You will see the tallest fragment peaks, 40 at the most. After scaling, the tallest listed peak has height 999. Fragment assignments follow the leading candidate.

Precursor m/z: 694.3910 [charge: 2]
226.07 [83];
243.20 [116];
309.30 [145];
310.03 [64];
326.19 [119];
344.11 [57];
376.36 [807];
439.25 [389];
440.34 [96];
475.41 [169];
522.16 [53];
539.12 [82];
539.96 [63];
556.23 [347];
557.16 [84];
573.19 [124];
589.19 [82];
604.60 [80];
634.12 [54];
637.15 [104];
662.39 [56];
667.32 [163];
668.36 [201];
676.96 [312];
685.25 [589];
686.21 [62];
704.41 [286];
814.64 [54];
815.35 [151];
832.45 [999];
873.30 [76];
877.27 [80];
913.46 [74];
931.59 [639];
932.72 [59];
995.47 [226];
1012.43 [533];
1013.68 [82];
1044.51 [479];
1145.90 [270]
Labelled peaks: 376.36 [y(1)+]; 475.41 [y(2)+]; 589.19 [y(3)+]; 704.41 [y(4)+]; 832.45 [y(5)+]; 931.59 [y(6)+]; 1044.51 [y(7)+]; 1145.90 [y(8)+]; 573.19 [y(8)++]; 243.20 [b(2)+]; 344.11 [b(3)+]; 556.23 [b(5)+]; 1012.43 [b(9)+]; 814.64 [y(5)-H2O+]; 815.35 [y(5)-NH3+]; 226.07 [b(2)-NH3+]; 326.19 [b(3)-H2O+]; 439.25 [b(4)-H2O+]; 667.32 [b(6)-NH3+]; 995.47 [b(9)-NH3+]; 685.25 [precursor-H2O++]; 557.16 [b(5)+ isotope]; 932.72 [y(6)+ isotope]
Top candidate: NQTLVQDNVK[TMT6plex]
Probability correct: 99%
Theoretical neutral mass: 1386.7670 Da | Backbone bonds with an ion: 8 of 9 | From protein: Aquaporin-1 (Aqp1, Q02013) | Species: Mus musculus | Precursor neutral mass: 1386.767 Da | Residues whose order the peaks leave open: N1-Q2

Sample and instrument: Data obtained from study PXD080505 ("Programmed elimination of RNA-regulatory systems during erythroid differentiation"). Species in the dataset: Homo sapiens and Mus musculus. Experimental condition: material: sorted blood reticulocytes; method: TMT multiplexed, SPS-MS3 with FAIMS; fraction: BPRP fraction 06. Proteolysis was carried out with trypsin. Fragmentation mode: CID. Fragments were measured at unit resolution, so match them within 0.5 m/z.